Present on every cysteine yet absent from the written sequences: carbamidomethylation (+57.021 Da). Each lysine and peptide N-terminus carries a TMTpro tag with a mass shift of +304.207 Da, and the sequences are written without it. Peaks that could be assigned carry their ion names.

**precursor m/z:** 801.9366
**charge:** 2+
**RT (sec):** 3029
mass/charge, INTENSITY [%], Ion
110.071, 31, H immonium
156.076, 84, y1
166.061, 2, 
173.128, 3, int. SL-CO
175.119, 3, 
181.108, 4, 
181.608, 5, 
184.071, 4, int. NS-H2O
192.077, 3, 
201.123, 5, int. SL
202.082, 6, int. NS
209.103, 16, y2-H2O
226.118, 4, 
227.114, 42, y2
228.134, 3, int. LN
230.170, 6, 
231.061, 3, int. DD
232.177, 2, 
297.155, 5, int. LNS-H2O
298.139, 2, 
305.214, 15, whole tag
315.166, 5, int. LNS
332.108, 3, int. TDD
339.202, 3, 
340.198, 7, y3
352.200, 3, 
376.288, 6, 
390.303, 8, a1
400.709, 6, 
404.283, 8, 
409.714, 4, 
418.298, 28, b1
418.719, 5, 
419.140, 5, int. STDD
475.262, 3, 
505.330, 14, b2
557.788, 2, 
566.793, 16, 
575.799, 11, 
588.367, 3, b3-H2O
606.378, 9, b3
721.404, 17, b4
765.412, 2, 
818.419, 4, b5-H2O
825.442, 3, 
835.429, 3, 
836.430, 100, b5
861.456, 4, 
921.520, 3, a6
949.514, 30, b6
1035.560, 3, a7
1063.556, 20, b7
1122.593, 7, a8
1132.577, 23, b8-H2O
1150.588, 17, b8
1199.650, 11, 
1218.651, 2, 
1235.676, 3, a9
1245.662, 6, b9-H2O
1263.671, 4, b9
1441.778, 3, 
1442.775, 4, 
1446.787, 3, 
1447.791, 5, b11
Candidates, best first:
1) LSTDDLNSLIAH: very strong
Calculated monoisotopic mass: 1601.8585 Da | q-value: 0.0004 | Peptide ends: one end was not made by the enzyme

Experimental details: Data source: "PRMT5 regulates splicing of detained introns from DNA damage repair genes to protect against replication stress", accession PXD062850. The sample is from Homo sapiens. The sample: material: Merkel cell carcinoma cells. Digestion of the proteins employed trypsin. The measurements used Orbitrap Eclipse as the mass spectrometer and HCD for fragmentation.